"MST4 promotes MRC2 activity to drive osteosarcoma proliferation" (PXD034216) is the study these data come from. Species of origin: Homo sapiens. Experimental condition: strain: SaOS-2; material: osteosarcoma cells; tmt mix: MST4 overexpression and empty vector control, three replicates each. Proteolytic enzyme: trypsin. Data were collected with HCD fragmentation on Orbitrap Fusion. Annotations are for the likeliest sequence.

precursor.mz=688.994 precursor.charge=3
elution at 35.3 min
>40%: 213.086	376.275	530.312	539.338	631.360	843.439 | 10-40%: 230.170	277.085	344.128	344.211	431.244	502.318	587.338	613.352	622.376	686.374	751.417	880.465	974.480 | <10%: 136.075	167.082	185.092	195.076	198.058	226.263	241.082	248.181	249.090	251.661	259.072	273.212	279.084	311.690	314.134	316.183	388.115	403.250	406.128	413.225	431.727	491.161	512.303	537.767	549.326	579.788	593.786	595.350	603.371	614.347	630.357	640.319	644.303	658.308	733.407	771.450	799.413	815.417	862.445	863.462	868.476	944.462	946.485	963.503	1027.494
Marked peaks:
376.275: y1+
539.338: y2+
686.374: y3+
815.417: y4+
944.462: y5+
344.211: b1+
431.244: b2+
530.312: b3+
631.360: b4+
843.439: b6+
974.480: b7+
622.376: y3-CH4SO+
751.417: y4-CH4SO+
880.465: y5-CH4SO+
1027.494: y6-CH4SO+
512.303: b3-H2O+
613.352: b4-H2O+
403.250: a2+
502.318: a3+
946.485: a7+
185.092: internal-PD-CO
213.086: internal-PD
249.090: internal-M[+15.9949]E-CO
277.085: internal-M[+15.9949]E
279.084: internal-MM[+15.9949]
314.134: internal-TPD
344.128: internal-PDM
388.115: internal-M[+15.9949]EE-H2O
406.128: internal-M[+15.9949]EE
491.161: internal-PDMM[+15.9949]
136.075: immonium Y
230.170: cleaved tag
Putative IDs: {"[+229.1629]-NSVTPDMM[+15.9949]EEM[+15.9949]YK[+229.1629]": "secure"}
Modified residues: a TMT 6/10/11-plex tag on the N-terminus, oxidation on M8, oxidation on M11 and a TMT 6/10/11-plex tag on K13 | Molecular formula: C81[13C]8H143N17[15N]2O30S3 | Calculated mass: 2063.9619 Da | Bonds covered: 11 of 12 | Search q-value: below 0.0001 | Protein match: Large ribosomal subunit protein uL18 (RPL5, P46777) | Residues: 229-241